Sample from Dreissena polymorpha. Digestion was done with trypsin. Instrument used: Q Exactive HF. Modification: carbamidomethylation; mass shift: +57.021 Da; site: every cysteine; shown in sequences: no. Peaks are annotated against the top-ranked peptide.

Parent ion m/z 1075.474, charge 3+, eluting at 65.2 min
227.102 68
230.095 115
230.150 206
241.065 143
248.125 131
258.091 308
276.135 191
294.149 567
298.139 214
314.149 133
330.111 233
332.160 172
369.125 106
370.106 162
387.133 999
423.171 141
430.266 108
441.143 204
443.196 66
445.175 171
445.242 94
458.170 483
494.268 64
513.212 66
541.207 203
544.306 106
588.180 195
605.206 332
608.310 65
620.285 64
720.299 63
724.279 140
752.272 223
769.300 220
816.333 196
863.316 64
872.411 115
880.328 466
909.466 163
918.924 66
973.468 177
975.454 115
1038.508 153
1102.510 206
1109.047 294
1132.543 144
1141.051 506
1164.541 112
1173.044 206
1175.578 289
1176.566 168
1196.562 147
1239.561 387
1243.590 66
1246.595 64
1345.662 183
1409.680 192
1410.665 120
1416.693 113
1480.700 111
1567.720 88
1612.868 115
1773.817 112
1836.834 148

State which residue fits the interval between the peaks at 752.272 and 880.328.
The separation is 128.056, consistent with glutamine (Q) at residue mass 128.059.

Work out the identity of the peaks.
294.149 → y2
494.268 → y4
608.310 → y5
872.411 → y7
973.468 → y8
1102.510 → y9
1239.561 → y10
620.285 → y10^2+
1409.680 → y12
1480.700 → y13
1567.720 → y14
1173.044 → y21^2+
258.091 → b2
387.133 → b3
605.206 → b5
752.272 → b6
880.328 → b7
230.150 → y2-64
430.266 → y4-64
544.306 → y5-64
909.466 → y8-64
1038.508 → y9-64
1836.834 → y17-64
1141.051 → y21-64^2+
1164.541 → y21-17^2+
369.125 → b3-18
863.316 → b7-17
230.095 → a2
724.279 → a6
227.102 → int(PE)
276.135 → int(FQ)
314.149 → int(PSF-18)
332.160 → int(PSF)
445.175 → int(PESM)
445.242 → int(PSFL)
720.299 → int(PESMFQ)

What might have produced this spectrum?
CPESMFQPSFLGM[+15.9949]ESAGIHETTYNSIM[+15.9949]K
Probability: 0.99

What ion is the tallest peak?
The m/z 387.133 peak is b3, meaning the first 3 residues (CPE), charge 1+.

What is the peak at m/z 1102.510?
You are looking at y9 at m/z 1102.510, which corresponds to the last 9 residues (ETTYNSIMK), charge 1+.